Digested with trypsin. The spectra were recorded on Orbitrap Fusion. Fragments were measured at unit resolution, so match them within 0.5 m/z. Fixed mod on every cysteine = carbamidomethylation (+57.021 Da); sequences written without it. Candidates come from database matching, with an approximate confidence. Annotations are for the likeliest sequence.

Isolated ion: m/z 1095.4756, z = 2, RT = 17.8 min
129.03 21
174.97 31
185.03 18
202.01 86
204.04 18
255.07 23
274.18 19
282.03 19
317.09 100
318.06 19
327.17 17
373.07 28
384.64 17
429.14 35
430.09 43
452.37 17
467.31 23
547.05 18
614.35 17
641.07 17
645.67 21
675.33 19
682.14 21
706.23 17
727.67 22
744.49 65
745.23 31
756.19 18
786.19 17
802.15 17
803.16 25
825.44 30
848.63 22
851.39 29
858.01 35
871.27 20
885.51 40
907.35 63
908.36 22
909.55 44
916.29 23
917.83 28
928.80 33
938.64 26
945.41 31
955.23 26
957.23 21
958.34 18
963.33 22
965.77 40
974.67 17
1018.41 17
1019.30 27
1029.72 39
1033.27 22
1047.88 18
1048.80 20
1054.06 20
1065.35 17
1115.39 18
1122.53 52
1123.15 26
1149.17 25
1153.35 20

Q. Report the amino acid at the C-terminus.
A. Arginine (R)

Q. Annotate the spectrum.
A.
174.97 → y_1
274.18 → y_2
373.07 → y_3
744.49 → y_6
907.35 → y_7
1122.53 → y_9
202.01 → b_2
317.09 → b_3
430.09 → b_4
1018.41 → y_8-NH3
185.03 → b_2-NH3
802.15 → b_7-H2O
803.16 → b_7-NH3
908.36 → y_7 M+1

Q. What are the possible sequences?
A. {"NSDIETCTM(+15.99)SQYNEQVVR": 0.99}